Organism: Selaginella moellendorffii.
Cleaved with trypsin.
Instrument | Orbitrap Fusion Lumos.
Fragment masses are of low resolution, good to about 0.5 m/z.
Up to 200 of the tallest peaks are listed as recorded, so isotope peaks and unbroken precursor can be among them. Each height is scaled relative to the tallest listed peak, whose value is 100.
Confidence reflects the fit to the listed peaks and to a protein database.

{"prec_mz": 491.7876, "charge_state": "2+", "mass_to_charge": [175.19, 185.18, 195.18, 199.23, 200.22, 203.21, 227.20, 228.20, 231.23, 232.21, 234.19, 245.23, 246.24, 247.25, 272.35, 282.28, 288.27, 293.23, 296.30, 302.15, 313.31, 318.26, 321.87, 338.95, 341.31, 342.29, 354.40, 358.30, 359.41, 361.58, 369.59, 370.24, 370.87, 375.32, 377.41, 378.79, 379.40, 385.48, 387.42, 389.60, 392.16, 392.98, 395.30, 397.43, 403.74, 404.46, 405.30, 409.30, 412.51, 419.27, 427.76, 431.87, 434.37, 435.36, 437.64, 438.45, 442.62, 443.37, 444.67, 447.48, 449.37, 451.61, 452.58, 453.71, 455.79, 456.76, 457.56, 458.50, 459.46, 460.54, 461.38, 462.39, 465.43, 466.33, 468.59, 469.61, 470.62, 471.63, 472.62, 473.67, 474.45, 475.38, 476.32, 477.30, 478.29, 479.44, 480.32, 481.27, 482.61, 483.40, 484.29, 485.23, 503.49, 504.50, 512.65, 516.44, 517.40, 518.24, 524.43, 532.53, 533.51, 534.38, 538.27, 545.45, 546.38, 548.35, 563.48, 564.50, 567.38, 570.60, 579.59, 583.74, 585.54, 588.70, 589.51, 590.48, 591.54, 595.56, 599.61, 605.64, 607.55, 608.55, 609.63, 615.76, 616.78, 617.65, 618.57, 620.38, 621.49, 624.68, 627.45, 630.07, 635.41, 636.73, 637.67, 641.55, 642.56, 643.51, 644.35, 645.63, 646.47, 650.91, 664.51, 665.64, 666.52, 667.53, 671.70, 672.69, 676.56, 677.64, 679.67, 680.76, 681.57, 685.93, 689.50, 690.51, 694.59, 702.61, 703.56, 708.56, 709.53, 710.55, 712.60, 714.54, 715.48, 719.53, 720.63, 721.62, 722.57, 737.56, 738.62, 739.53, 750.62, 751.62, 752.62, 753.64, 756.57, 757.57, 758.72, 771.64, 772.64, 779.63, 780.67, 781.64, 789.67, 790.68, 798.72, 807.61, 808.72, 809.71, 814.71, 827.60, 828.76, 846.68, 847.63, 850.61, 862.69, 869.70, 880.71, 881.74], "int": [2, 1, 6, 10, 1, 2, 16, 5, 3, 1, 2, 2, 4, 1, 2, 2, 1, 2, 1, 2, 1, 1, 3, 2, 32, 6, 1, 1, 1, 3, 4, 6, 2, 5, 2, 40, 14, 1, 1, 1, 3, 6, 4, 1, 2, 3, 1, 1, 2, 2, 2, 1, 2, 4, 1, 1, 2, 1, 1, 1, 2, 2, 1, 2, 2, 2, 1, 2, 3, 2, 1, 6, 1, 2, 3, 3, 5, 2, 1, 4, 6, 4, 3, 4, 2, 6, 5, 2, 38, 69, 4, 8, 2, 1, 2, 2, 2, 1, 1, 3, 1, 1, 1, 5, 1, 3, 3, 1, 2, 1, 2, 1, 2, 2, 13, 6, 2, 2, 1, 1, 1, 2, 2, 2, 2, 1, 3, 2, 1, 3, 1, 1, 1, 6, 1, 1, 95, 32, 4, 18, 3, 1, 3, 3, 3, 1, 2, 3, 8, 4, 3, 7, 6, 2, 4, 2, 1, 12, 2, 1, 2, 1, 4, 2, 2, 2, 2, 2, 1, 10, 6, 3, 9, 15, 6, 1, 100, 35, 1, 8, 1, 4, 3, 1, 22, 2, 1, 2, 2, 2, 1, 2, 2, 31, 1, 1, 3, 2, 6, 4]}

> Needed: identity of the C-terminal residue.
Residue: arginine (R).

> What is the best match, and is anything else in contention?
LLNPGLEAR [confident, 99%]

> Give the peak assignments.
[(175.19, "y1"), (246.24, "y2"), (375.32, "y3"), (545.45, "y5"), (642.56, "y6"), (756.57, "y7"), (378.79, "y7 2+"), (869.70, "y8"), (227.20, "b2"), (341.31, "b3"), (737.56, "b7"), (199.23, "a2"), (482.61, "prec-H2O 2+"), (546.38, "y5 M+1"), (643.51, "y6 M+1"), (757.57, "y7 M+1")]

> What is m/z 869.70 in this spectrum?
m/z 869.70 represents y8, namely the last 8 residues (LNPGLEAR), charge 1+.

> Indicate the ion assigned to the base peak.
The ion y7 gives the peak at m/z 756.57; it corresponds to the last 7 residues (NPGLEAR), charge 1+.

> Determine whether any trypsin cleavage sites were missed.
No.

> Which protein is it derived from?
phosphoenolpyruvate carboxylase (SELMODRAFT_148941, D8RQ18), residues 428 to 436 (not unique: other genes encoding it, 1).